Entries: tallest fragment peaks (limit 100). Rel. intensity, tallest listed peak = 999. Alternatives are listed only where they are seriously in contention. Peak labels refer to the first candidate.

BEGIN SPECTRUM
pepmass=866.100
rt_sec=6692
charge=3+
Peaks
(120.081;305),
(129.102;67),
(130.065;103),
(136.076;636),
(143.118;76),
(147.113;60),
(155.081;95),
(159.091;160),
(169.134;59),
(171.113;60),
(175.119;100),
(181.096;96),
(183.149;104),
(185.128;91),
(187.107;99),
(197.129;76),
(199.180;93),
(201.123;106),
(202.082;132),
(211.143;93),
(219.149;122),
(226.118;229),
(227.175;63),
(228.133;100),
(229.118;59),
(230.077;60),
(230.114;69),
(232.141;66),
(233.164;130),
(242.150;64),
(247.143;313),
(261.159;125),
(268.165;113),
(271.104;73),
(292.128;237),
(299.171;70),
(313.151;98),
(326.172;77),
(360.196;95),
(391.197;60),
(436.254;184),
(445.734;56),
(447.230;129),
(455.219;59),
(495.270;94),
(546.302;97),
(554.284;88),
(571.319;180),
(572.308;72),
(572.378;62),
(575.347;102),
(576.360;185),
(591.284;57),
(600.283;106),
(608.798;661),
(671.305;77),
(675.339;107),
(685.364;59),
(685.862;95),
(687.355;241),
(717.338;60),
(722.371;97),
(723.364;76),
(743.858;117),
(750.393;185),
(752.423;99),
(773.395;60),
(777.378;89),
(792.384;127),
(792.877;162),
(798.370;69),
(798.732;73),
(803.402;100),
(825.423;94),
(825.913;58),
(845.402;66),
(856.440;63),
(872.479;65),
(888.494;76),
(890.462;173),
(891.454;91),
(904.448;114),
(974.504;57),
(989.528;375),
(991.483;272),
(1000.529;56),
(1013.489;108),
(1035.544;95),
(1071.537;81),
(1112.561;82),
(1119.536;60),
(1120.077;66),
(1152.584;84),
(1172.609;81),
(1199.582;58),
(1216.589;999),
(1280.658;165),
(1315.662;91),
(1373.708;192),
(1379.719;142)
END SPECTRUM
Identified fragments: y1 175.119, y2 232.141, y4 360.196, y5 447.230, y6 546.302, y7 675.339, y8 803.402, y9 904.448, y10 991.483, y11 1119.536, y12 1216.589, y12^2 608.798, y13 1315.662, y14^2 722.371, b2 155.081, b3 268.165, b5 436.254, b8 777.378, b9 890.462, b10 989.528, b11 1152.584, b12 1280.658, b13 1379.719, y12-NH3^2 600.283, y20-H2O^2 1071.537, GL-CO internal 143.118, VP-CO internal 169.134, GL internal 171.113, LP-CO internal 183.149, VS internal 187.107, VP internal 197.129, EV-CO internal 201.123, LP internal 211.143, PQ internal 226.118, QV internal 228.133, EV internal 229.118, TQ internal 230.114, YQ internal 292.128, PQS internal 313.151, VYQ internal 391.197, PDELV internal 554.284, Y immonium 136.076
Interpretation: PGLPAPDELVYQVPQSTQEVSGAGR isolated at M+1 [0.90]
Modifications: none; Matched intensity: 54%; Measured neutral mass: 2595.278 Da (M+1 peak)

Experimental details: Biological source: Homo sapiens. The sample: material: cells. Protein cleavage by trypsin. Fragmentation type: HCD.